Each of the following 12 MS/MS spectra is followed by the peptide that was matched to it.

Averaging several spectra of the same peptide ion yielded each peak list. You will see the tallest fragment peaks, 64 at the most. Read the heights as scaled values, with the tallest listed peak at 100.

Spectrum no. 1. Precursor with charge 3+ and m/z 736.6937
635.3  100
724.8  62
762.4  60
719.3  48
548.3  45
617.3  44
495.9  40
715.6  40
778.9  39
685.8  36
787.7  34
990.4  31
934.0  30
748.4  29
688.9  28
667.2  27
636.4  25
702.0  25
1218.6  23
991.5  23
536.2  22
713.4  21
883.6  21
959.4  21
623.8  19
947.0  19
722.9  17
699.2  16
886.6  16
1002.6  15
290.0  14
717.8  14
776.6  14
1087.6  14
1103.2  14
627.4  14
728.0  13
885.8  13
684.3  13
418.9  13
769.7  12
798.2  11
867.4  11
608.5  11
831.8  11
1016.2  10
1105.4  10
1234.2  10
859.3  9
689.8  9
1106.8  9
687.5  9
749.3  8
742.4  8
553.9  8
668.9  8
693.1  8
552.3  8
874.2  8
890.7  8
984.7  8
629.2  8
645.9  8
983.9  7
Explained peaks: {"y5": 635.3, "y13^2": 762.4, "y4": 548.3, "y5-18": 617.3, "y8^2": 495.9, "b14^2": 787.7, "y8": 990.4, "y16^2": 934.0, "y6": 748.4, "y12^2": 688.9, "b12^2": 667.2, "y5 M+1": 636.4, "b11": 1218.6, "y8 M+1": 991.5, "y15^2": 883.6, "b16-18^2": 886.6, "b10-18": 1087.6, "y6 M+1": 749.3, "y9^2": 552.3, "y17^2": 983.9}
Proposed peptide: ELVTEIFDSAINQLSEEDR
Match confidence: very high, 99%
Next best: none in contention
Molecular formula: C94H150N24O37; Residues whose order the peaks leave open: E1-L2, E5-I6, D8-A10, E16-R19

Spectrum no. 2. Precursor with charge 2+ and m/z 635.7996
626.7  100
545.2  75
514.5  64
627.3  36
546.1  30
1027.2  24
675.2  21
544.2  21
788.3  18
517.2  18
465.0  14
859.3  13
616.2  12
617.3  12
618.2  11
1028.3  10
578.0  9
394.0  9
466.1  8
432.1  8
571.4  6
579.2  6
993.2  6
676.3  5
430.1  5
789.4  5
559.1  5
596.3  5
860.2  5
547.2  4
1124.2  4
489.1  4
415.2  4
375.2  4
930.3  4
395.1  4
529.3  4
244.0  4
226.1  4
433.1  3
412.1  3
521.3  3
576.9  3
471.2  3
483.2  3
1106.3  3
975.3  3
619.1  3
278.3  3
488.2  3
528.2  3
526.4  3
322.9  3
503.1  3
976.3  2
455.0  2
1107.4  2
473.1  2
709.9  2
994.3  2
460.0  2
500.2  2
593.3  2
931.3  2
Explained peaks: {"precursor-18^2": 626.7, "y9^2": 514.5, "y5": 675.2, "y4": 544.2, "y6": 788.3, "y7": 859.3, "b4-18": 394.0, "y5 M+1": 676.3, "y7^2": 430.1, "y6 M+1": 789.4, "b6": 596.3, "y7 M+1": 860.2, "y3": 415.2, "y8": 930.3, "b2": 244.0, "b2-18": 226.1, "b4": 412.1, "b5": 483.2, "b10-18": 1106.3, "b9-18": 975.3, "y8 M+1": 931.3}
Proposed peptide: ENPAALMEHMK
Match confidence: very high, 99%
Next best: none in contention
Molecular formula: C53H87N15O17S2; Residues whose order the peaks leave open: E1-N2, H9-K11

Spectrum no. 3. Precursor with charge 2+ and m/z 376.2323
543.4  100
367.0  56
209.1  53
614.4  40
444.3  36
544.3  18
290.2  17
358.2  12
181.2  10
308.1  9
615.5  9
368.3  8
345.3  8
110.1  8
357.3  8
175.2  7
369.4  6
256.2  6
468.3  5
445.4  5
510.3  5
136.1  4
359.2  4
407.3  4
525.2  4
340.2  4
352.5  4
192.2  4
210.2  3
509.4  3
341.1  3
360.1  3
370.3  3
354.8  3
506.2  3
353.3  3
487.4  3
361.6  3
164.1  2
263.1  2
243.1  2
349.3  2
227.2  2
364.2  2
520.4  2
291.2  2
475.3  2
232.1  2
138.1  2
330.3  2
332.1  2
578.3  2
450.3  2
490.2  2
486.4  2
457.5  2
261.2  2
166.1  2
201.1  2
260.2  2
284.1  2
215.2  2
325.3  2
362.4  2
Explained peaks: {"y5": 543.4, "precursor-18^2": 367.0, "b2": 209.1, "y6": 614.4, "y4": 444.3, "y5 M+1": 544.3, "b3-18": 290.2, "a2": 181.2, "b3": 308.1, "y6 M+1": 615.5, "y3": 345.3, "y1": 175.2, "y4 M+1": 445.4, "b4": 407.3, "b5": 520.4, "y2": 232.1}
Proposed peptide: HAVVIGR
Match confidence: very high, 99%
Next best: none in contention
Molecular formula: C33H58N12O8; Residues whose order the peaks leave open: none

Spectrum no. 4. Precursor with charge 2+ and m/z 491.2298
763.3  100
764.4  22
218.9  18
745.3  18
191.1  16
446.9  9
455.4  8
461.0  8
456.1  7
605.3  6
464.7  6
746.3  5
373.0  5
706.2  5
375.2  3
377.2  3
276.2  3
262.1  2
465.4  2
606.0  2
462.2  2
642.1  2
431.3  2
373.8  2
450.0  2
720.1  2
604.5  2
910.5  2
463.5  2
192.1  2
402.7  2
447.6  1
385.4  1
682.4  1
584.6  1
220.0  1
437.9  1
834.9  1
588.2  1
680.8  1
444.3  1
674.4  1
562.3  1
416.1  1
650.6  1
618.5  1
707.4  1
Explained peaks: {"y7": 763.3, "y7 M+1": 764.4, "b2": 218.9, "y7-18": 745.3, "a2": 191.1, "y8-18^2": 446.9, "y5": 605.3, "y6": 706.2, "y3": 375.2, "b4": 377.2, "b3": 276.2, "y2": 262.1}
Proposed peptide: AFGTDDIDK
Match confidence: very high, 99%
Next best: none in contention
Molecular formula: C42H64N10O17; Residues whose order the peaks leave open: A1-F2, D8-K9

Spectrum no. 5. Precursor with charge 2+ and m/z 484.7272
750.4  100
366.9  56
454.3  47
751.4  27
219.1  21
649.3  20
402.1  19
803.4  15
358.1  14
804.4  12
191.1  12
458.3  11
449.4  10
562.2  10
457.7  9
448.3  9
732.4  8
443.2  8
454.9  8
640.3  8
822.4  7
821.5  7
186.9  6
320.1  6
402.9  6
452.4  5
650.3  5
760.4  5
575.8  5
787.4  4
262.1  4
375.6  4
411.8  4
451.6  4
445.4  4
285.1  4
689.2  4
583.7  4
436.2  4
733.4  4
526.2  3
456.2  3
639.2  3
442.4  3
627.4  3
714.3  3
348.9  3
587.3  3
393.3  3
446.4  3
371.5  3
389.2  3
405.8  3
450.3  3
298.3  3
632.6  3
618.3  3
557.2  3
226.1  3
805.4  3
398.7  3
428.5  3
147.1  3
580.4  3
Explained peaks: {"y6": 750.4, "y6-18^2": 366.9, "y6 M+1": 751.4, "b2": 219.1, "y5": 649.3, "y7-18": 803.4, "a2": 191.1, "y4": 562.2, "y3": 448.3, "y6-18": 732.4, "b7": 822.4, "y7": 821.5, "b3": 320.1, "y5 M+1": 650.3, "y2": 262.1, "b4-18": 389.2, "y1": 147.1}
Proposed peptide: FATSNWDK
Match confidence: very high, 99%
Next best: none in contention
Molecular formula: C44H61N11O14; Residues whose order the peaks leave open: none

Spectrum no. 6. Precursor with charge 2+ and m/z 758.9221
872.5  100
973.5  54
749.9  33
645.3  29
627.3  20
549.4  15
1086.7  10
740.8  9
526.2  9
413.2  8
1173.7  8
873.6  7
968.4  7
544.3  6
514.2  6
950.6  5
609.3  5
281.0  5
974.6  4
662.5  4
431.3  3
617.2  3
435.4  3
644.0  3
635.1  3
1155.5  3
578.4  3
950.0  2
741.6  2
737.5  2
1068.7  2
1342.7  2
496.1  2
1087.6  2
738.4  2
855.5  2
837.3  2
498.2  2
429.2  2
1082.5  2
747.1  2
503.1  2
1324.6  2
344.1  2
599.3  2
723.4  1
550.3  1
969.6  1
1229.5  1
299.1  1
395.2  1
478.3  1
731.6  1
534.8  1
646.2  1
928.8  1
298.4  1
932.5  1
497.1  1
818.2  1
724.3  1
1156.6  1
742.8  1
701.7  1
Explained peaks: {"y7": 872.5, "y8": 973.5, "precursor-18^2": 749.9, "b6": 645.3, "b6-18": 627.3, "y4": 549.4, "y9": 1086.7, "b5-18": 526.2, "b4-18": 413.2, "y10": 1173.7, "y7 M+1": 873.6, "b9": 968.4, "b5": 544.3, "b9-18": 950.6, "y8 M+1": 974.6, "y5": 662.5, "b4": 431.3, "y3": 435.4, "y11^2": 644.0, "y11-18^2": 635.1, "y10-18^2": 578.4, "y9-18": 1068.7, "b12": 1342.7, "y9 M+1": 1087.6, "y4 M+1": 550.3, "b9 M+1": 969.6, "b6 M+1": 646.2}
Proposed peptide: DDLSLTPLINFLR
Match confidence: very high, 99%
Next best: none in contention
Molecular formula: C69H113N17O21; Residues whose order the peaks leave open: P7-L8, F11-L12

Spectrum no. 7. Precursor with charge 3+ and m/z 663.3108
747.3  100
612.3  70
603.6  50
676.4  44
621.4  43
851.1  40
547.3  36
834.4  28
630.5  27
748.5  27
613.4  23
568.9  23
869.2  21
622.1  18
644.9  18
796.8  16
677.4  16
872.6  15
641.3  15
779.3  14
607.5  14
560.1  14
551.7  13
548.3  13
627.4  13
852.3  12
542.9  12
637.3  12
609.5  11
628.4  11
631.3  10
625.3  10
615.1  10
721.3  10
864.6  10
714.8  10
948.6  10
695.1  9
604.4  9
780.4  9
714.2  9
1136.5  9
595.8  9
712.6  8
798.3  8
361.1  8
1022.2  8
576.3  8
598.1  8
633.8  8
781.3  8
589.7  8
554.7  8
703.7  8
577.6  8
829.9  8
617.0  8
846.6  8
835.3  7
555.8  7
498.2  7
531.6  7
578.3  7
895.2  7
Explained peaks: {"y7": 747.3, "b11-18^2": 612.3, "y6": 676.4, "b11^2": 621.4, "y5": 547.3, "y8": 834.4, "b10-18^2": 568.9, "b7": 869.2, "y6 M+1": 677.4, "y16^2": 872.6, "y15^2": 779.3, "y11^2": 560.1, "y5 M+1": 548.3, "b13^2": 721.3, "y9": 948.6, "y14^2": 714.2, "y12^2": 595.8, "b6": 798.3, "y3": 361.1, "b10^2": 577.6, "y8 M+1": 835.3, "y10^2": 531.6}
Proposed peptide: EDWMHVAGNNSAESVTIK
Match confidence: very high, 99%
Next best: none in contention
Molecular formula: C84H130N24O30S; Residues whose order the peaks leave open: E1-D2, H5-V6, S14-V15, T16-K18

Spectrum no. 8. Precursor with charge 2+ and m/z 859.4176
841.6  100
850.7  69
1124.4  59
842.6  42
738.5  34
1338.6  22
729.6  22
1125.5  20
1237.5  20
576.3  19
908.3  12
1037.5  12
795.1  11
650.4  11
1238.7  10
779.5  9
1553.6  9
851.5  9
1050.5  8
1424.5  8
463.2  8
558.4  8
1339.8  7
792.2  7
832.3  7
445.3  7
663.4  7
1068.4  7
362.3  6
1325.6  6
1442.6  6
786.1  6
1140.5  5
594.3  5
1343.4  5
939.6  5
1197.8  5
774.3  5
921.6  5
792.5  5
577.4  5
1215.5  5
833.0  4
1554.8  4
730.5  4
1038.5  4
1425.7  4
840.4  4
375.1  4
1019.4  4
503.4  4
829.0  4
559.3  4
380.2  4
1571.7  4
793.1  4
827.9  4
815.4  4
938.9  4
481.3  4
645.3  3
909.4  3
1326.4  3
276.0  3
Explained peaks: {"precursor-18^2": 850.7, "y9": 1124.4, "y12^2": 738.5, "y11": 1338.6, "y12-18^2": 729.6, "y9 M+1": 1125.5, "y10": 1237.5, "b5-18": 576.3, "y7": 908.3, "y8": 1037.5, "y13^2": 795.1, "y5": 650.4, "y10 M+1": 1238.7, "y6": 779.5, "b13-18": 1553.6, "b9-18": 1050.5, "b12-18": 1424.5, "b4-18": 463.2, "b6-18": 663.4, "b9": 1068.4, "b3-18": 362.3, "b11-18": 1325.6, "b12": 1442.6, "b5": 594.3, "b11": 1343.4, "b8": 939.6, "b7-18": 792.5, "b5-18 M+1": 577.4, "b10": 1215.5, "y8 M+1": 1038.5, "y3": 375.1, "y8-18": 1019.4, "y4": 503.4, "b3": 380.2, "b4": 481.3, "y7 M+1": 909.4, "y2": 276.0}
Proposed peptide: EIHTLSEEEFQVEK
Match confidence: very high, 99%
Next best: none in contention
Molecular formula: C75H116N18O28; Residues whose order the peaks leave open: E13-K14

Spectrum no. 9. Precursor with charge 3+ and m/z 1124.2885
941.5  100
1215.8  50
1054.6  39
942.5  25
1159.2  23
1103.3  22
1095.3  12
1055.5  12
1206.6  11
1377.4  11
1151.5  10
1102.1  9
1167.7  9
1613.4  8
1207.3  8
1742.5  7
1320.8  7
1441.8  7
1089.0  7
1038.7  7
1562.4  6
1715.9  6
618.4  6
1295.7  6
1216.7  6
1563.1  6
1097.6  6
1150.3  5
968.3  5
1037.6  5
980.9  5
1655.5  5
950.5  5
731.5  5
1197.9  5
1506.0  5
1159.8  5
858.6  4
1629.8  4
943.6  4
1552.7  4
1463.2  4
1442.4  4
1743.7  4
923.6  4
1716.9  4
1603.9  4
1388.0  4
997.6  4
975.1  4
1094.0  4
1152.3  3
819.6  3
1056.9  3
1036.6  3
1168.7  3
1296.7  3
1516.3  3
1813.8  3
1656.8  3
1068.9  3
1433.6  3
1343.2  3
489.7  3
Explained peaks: {"y8": 941.5, "b23^2": 1215.8, "y9": 1054.6, "y8 M+1": 942.5, "b22^2": 1159.2, "y9 M+1": 1055.5, "b23-18^2": 1206.6, "b26^2": 1377.4, "y10": 1167.7, "b25^2": 1320.8, "b27^2": 1441.8, "b20^2": 1038.7, "b29^2": 1562.4, "y14": 1715.9, "y11": 1295.7, "y9-17": 1037.6, "y6": 731.5, "b28^2": 1506.0, "y14^2": 858.6, "y8-18": 923.6, "y14 M+1": 1716.9, "b30-18^2": 1603.9, "b9": 997.6, "y9-18": 1036.6, "y11 M+1": 1296.7}
Proposed peptide: AFEVLKPVLAAGGDSTVYEQQIIPLLEQLTK
Match confidence: high, 90%
Next best: none in contention
Molecular formula: C155H252N36O47; Residues whose order the peaks leave open: A1-L9, A10-V17, Y18-Q20, P24-L25, T30-K31

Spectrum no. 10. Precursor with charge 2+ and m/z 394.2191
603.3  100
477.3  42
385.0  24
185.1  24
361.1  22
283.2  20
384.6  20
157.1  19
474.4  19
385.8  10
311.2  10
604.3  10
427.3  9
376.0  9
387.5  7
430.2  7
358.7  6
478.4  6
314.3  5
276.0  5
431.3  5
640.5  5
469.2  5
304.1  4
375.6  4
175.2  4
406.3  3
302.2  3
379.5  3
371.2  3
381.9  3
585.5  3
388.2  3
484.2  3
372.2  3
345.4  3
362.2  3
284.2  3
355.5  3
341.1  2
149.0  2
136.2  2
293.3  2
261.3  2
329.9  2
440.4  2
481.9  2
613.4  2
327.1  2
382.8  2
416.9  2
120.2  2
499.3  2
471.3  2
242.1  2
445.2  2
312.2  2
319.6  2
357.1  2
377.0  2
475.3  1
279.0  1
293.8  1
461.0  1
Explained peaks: {"y5": 603.3, "precursor-18^2": 385.0, "b2": 185.1, "y3": 361.1, "a2 or y1-18": 157.1, "y4": 474.4, "y5 M+1": 604.3, "b4": 427.3, "b3": 314.3, "y2": 304.1, "y1": 175.2, "b5": 484.2, "y3 M+1": 362.2, "y4 M+1": 475.3}
Proposed peptide: AIELGER
Match confidence: very high, 99%
Next best: none in contention
Molecular formula: C33H58N10O12; Residues whose order the peaks leave open: A1-I2

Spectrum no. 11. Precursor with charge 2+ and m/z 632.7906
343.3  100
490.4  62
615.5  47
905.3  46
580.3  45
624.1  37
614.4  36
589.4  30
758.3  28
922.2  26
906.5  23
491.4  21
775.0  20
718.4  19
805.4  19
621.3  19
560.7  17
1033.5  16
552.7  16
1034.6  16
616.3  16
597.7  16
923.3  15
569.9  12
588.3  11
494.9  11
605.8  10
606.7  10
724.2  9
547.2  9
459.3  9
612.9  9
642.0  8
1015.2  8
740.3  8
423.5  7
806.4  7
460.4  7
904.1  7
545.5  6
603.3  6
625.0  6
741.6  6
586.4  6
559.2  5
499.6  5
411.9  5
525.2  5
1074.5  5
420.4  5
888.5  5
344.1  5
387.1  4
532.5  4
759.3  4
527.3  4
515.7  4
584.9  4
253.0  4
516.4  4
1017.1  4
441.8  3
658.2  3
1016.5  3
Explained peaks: {"y3": 343.3, "y4": 490.4, "b8-17": 905.3, "precursor-18^2": 624.1, "y5": 589.4, "b7-17": 758.3, "b8": 922.2, "y4 M+1": 491.4, "y6": 718.4, "y7": 805.4, "y9": 1033.5, "b8 M+1": 923.3, "b5": 547.2, "y7 M+1": 806.4, "b7-17 M+1": 759.3, "b6-18": 658.2, "y9-17": 1016.5}
Proposed peptide: AC[Carbamidomethyl]NNSEVFPAR
Match confidence: very high, 99%
Next best: none in contention
Molecular formula: C52H81N17O18S; Residues whose order the peaks leave open: A1-C2, P9-R11

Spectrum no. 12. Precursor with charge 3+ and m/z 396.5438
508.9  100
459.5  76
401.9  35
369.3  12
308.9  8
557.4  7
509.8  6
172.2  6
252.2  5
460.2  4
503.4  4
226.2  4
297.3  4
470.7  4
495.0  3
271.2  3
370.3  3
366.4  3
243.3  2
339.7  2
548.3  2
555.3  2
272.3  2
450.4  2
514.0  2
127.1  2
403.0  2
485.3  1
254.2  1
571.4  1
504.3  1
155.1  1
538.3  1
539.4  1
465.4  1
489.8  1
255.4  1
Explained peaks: {"y8^2": 508.9, "y7^2": 459.5, "y6^2": 401.9, "b4-17": 369.3, "y5^2": 308.9, "b2": 172.2, "y4^2": 252.2, "y4": 503.4, "b3": 271.2, "b4-17 M+1": 370.3, "a3": 243.3, "y4 M+1": 504.3}
Proposed peptide: GNVDWIERAK
Match confidence: very high, 99%
Next best: none in contention
Molecular formula: C52H82N16O16; Residues whose order the peaks leave open: G1-N2, E7-K10

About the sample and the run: Species sampled: Schizosaccharomyces pombe. Fragmentation method: CID. Fragment m/z values are accurate only to about 0.5.